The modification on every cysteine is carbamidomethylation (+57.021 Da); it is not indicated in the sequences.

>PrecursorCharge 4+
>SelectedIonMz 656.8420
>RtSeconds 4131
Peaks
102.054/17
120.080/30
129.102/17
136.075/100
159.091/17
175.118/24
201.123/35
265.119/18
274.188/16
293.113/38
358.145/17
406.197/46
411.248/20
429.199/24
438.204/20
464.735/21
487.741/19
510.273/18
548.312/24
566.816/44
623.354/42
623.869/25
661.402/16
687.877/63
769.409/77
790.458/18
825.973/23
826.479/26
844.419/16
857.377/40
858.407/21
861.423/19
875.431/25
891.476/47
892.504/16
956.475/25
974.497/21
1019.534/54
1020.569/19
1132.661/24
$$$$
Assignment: EVM[Oxidation]KQQDVIYELIQTELHHVR - 99%
PTMs: oxidation on M3; Theoretical neutral mass: 2623.3428 Da; Mass error: -1.5 ppm; Matched intensity: 69%; Precursor neutral mass: 2623.339 Da; Residues whose order the peaks leave open: E1-D7, T15-E16
What each peak is:
102.054 → a1
136.075 → imm(Y)
175.118 → y1
201.123 → a2
265.119 → internal YE-CO
274.188 → y2
293.113 → internal YE
358.145 → b3-H2O
406.197 → internal IYE
411.248 → y3
429.199 → b7-H2O^2+
438.204 → b7^2+
487.741 → b8^2+
510.273 → y8^2+
548.312 → y4
566.816 → y9^2+
623.354 → y10^2+
661.402 → y5
687.877 → y11^2+
769.409 → y12^2+
857.377 → b7-H2O
891.476 → y7
1019.534 → y8

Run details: Organism(s): Homo sapiens. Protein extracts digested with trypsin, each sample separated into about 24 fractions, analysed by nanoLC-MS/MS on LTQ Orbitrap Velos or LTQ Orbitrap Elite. Protein cleavage by trypsin. How were the ions fragmented? By HCD.